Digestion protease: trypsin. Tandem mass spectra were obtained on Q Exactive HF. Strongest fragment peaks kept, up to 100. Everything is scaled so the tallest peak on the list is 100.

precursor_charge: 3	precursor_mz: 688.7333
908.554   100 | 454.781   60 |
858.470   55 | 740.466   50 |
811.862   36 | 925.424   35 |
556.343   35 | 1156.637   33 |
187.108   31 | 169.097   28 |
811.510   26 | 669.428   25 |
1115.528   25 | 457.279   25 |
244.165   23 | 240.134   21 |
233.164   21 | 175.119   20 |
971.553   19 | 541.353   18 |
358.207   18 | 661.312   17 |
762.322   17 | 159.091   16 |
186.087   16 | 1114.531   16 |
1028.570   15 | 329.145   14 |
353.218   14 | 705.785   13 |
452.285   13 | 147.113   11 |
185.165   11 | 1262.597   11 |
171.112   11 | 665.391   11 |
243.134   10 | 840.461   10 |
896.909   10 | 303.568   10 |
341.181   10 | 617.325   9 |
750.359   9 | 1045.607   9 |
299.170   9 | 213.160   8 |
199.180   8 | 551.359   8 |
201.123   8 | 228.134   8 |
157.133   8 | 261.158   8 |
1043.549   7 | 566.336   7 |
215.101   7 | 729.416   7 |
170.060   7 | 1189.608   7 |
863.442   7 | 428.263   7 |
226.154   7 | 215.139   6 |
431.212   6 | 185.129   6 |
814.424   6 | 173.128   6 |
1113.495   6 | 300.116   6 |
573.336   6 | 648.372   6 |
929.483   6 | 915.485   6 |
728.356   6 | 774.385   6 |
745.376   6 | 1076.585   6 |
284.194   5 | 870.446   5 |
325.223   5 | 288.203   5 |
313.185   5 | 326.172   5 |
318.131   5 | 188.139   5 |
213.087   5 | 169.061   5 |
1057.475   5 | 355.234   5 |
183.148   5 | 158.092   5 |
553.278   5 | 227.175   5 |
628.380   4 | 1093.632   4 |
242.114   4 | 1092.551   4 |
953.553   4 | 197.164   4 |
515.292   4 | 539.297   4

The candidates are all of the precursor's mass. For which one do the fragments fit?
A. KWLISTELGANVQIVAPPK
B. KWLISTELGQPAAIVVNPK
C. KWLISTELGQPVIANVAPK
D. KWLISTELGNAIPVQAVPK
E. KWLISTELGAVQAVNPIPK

The answer is B, KWLISTELGQPAAIVVNPK.

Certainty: 99%
Marked peaks:
| m/z | ion |
|---|---|
| 147.113 | y1+ |
| 244.165 | y2+ |
| 358.207 | y3+ |
| 457.279 | y4+ |
| 556.343 | y5+ |
| 669.428 | y6+ |
| 740.466 | y7+ |
| 811.510 | y8+ |
| 908.554 | y9+ |
| 454.781 | y9++ |
| 1093.632 | y11+ |
| 158.092 | b2++ |
| 428.263 | b3+ |
| 541.353 | b4+ |
| 628.380 | b5+ |
| 858.470 | b7+ |
| 971.553 | b8+ |
| 1028.570 | b9+ |
| 1156.637 | b10+ |
| 226.154 | y2-H2O+ |
| 341.181 | y3-NH3+ |
| 840.461 | b7-H2O+ |
| 953.553 | b8-H2O+ |
| 157.133 | internal AI-CO |
| 169.097 | internal PA |
| 171.112 | internal LG |
| 173.128 | internal IS-CO |
| 185.129 | internal AI |
| 185.165 | internal IV-CO |
| 186.087 | internal GQ |
| 199.180 | internal LI-CO |
| 201.123 | internal IS |
| 213.160 | internal IV |
| 215.139 | internal EL-CO |
| 227.175 | internal LI |
| 240.134 | internal PAA |
| 243.134 | internal EL |
| 284.194 | internal AIV |
| 299.170 | internal LGQ |
| 300.116 | internal STE-H2O |
| 313.185 | internal VVN |
| 318.131 | internal STE |
| 353.218 | internal PAAI |
| 355.234 | internal AAIV |
| 431.212 | internal ISTE |
| 452.285 | internal PAAIV |
| 159.091 | W immonium |